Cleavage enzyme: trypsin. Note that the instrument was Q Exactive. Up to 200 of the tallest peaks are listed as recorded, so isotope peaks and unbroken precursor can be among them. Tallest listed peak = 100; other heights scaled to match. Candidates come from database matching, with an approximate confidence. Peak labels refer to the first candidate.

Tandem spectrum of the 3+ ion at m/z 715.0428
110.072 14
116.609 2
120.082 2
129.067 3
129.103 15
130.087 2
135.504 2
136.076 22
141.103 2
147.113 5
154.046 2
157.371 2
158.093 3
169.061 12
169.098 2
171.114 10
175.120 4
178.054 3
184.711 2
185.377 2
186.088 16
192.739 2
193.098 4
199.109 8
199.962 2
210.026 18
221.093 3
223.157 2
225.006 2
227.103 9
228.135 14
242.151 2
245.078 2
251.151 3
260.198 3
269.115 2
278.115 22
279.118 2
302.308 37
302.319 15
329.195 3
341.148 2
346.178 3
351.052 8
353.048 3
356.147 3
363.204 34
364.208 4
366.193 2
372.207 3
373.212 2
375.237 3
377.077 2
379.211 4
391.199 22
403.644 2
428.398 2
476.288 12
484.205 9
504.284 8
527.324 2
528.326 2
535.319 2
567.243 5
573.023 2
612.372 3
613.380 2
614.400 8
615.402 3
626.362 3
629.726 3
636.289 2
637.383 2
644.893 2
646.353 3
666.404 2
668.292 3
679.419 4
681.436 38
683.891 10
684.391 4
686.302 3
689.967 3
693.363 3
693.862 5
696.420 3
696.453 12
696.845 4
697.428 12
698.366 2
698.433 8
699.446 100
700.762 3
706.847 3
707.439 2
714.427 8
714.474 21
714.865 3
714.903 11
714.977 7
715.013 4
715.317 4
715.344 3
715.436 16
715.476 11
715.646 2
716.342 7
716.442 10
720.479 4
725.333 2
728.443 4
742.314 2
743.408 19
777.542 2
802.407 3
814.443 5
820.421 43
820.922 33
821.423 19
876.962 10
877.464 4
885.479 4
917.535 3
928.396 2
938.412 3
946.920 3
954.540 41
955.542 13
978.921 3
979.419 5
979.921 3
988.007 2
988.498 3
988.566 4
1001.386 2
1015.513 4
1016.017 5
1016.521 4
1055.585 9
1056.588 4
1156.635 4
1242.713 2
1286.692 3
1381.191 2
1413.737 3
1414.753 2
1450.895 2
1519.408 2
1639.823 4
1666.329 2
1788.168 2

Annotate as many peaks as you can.
147.113 = y1 +K, 614.400 = y5, 728.443 = y6 +N, 954.540 = y8 +PE, 1055.585 = y9 +T, 1156.635 = y10 +T, 1413.737 = y12 +EQ, 1639.823 = y14 +PE, 820.421 = y14(2+), 876.962 = y15(2+) +L, 1015.513 = y18(2+) +GGY, 171.114 = b2 +LG, 228.135 = b3 +G, 391.199 = b4 +Y, 504.284 = b5 +L, 129.103 = y1-H2O, 130.087 = y1-NH3, 698.366 = y12-H2O(2+), 363.204 = a4, 476.288 = a5, 278.115 = internal-GGY, 341.148 = internal-PEN, 356.147 = internal-PEE, 484.205 = internal-PEEQ, 686.302 = internal-PEEQTT, 136.076 = Y immonium, 279.118 = internal-GGY 13C, 364.208 = a4 13C, 615.402 = y5 13C, 820.922 = y14(2+) 13C, 821.423 = y14(2+) 13C2, 877.464 = y15(2+) 13C, 955.542 = y8 13C, 1016.017 = y18(2+) 13C, 1016.521 = y18(2+) 13C2, 1056.588 = y9 13C

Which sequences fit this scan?
LGGYLPEEQTTPENPTIRK
Assignment confidence: almost certain
Also possible: n/a

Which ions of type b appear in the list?
b2, b3, b4 and b5.

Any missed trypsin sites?
Total missed: 1 (after R18).